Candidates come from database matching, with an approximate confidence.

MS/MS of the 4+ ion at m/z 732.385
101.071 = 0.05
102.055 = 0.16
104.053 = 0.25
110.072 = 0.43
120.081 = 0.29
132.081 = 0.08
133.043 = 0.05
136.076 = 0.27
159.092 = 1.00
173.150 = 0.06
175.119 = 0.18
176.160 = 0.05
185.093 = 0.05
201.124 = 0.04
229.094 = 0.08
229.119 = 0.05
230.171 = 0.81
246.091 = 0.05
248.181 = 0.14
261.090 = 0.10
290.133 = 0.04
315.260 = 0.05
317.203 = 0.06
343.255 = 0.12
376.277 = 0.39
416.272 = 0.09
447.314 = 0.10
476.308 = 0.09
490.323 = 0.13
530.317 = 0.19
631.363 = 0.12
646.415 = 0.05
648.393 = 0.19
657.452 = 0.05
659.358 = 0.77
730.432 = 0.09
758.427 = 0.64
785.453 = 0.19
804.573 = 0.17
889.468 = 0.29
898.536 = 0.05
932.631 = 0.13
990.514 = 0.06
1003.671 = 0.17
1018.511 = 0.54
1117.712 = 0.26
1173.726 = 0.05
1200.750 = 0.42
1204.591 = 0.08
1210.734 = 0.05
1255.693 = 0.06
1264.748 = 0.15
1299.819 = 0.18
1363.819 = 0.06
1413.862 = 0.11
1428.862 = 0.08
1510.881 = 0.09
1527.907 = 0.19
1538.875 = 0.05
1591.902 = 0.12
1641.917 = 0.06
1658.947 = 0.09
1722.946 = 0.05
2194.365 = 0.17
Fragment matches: 101.071 = imm(Q), 102.055 = imm(E), 104.053 = imm(M), 159.092 = imm(W), 201.124 = EV-CO internal, 229.094 = NN internal, 229.119 = EV internal, 230.171 = whole tag, 246.091 = MN internal, 261.090 = ME internal, 317.203 = b(1), 376.277 = y(1), 416.272 = b(2), 530.317 = b(3), 631.363 = a(4), 659.358 = b(4), 730.432 = a(5), 758.427 = b(5), 804.573 = y(3), 889.468 = b(6), 932.631 = y(4), 990.514 = a(7), 1003.671 = y(5), 1018.511 = b(7), 1117.712 = y(6), 1200.750 = y(7)-CH4SO, 1204.591 = b(8), 1264.748 = y(7), 1299.819 = y(8)-CH4SO, 1363.819 = y(8), 1413.862 = y(9)-CH4SO, 1527.907 = y(10)-CH4SO, 1591.902 = y(10), 1658.947 = y(11)-CH4SO, 1722.946 = y(11)
Best hit: (tmt)-SVNEVMEWMNNVM(ox)NAQAK(tmt)K(tmt)
Confidence: very strong, 98%
Alternative assignments: none
Mods: a TMT 6/10/11-plex tag on the N-terminus, oxidation on M13, a TMT 6/10/11-plex tag on K18 and a TMT 6/10/11-plex tag on K19
Elemental formula: C117[13C]12H211N30[15N]3O37S3
Calculated monoisotopic mass: 2925.5119 Da
Intensity explained: 71%
Backbone bonds with an ion: 16 of 18
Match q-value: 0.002
From protein: Heat shock protein 105 kDa (HSPH1, Q92598)
Protein's organism: Homo sapiens

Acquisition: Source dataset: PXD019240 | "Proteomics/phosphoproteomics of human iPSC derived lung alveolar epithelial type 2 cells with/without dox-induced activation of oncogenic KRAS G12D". This one is from Homo sapiens. The peptides result from digestion with trypsin. Acquisition instrument: Q Exactive HF-X. The peak lists were processed by MaxQuant, which moves fragments of known charge to their 1+ m/z.